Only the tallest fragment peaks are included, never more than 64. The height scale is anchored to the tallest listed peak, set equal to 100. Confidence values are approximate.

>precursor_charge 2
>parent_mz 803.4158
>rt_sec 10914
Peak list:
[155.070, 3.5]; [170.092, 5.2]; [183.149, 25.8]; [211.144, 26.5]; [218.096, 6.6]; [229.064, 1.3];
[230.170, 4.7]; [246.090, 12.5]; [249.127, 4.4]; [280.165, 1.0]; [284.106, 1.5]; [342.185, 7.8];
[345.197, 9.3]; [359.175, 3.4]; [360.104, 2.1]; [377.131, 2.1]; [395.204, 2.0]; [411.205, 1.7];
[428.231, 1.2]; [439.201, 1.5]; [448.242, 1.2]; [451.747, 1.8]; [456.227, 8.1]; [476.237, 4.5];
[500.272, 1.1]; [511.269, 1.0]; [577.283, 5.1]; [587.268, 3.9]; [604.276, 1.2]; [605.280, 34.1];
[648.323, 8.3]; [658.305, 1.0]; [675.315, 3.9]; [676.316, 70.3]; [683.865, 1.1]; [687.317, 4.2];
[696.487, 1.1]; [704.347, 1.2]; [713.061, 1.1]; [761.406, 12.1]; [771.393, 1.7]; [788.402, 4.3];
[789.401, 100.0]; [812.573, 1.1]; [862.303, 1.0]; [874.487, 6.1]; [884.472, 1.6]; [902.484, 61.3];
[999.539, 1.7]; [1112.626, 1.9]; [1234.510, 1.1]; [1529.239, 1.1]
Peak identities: 183.15: LP-CO internal, 211.14: LP internal, 218.10: MN-CO internal, 230.17: cleaved tag, 246.09: MN internal, 249.13: y2, 342.19: PLM internal, 345.20: b1, 359.18: LMN internal, 377.13: MNM internal, 448.24: a2, 456.23: PLMN internal, 476.24: b2, 577.28: a3, 587.27: b3-H2O, 605.28: b3, 648.32: a4, 658.31: b4-H2O, 676.32: b4, 687.32: y6-NH3, 704.35: y6, 761.41: a5, 771.39: b5-H2O, 789.40: b5, 874.49: a6, 884.47: b6-H2O, 902.48: b6, 999.54: b7, 1112.63: b8
Leading candidate: (+229.16)-DMEALLPLMNMV - near certain
Modifications: a TMT 6/10/11-plex tag on the N-terminus | Elemental formula: C67[13C]4H121N14[15N]O20S3 | Calculated mass: 1604.8179 Da | Matched intensity: 91% | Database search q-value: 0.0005 | Protein match: PAT complex subunit CCDC47 (CCDC47, Q96A33) | Position in protein: 375-386 | Protein's organism: Homo sapiens | Peptide ends: one end was not made by the enzyme | Order not shown by the fragments: M9-N10, M11-V12

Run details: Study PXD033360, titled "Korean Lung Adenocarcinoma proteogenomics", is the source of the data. The sample was taken from Homo sapiens. The sample: material: lung tissue; clinical group: never-smoker lung adenocarcinoma without EGFR or ALK alteration; extract: tryptic peptides, high-pH reversed-phase fraction, global proteome; fraction: 9. Digestion enzyme: trypsin. Fragmentation was carried out by HCD, with Q Exactive as the instrument.